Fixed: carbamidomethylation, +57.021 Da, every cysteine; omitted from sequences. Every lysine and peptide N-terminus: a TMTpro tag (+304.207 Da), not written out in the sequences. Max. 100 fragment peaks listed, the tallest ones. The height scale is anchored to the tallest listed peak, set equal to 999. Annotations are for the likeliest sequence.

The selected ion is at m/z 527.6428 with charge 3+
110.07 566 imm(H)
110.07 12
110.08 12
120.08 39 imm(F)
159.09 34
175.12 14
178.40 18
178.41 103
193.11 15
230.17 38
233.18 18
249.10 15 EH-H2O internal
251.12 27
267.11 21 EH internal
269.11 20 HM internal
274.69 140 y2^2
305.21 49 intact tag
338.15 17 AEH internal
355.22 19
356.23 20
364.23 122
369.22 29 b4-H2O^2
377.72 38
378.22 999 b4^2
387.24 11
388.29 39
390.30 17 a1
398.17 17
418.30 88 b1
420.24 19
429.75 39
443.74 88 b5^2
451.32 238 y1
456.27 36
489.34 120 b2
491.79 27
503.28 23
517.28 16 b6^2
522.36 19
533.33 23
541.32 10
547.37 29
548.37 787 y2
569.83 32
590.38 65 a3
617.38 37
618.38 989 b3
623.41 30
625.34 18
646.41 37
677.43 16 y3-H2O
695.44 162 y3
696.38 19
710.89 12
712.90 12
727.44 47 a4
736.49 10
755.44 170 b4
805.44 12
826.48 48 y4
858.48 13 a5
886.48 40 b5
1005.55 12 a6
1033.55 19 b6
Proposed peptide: LAEHMFPK (99%)
PTMs: only the fixed ones
Elemental formula: C61[13C]14H119N13[15N]4O17S
Matched intensity: 83%
Cleavages seen: 7 of 7
From protein: Armadillo repeat-containing X-linked protein 3 (ARMCX3, Q9UH62)
Observed mass: 1579.907 Da

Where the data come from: organism=Homo sapiens. Protease: trypsin. Fragmentation by HCD; spectra measured on Orbitrap Fusion Lumos.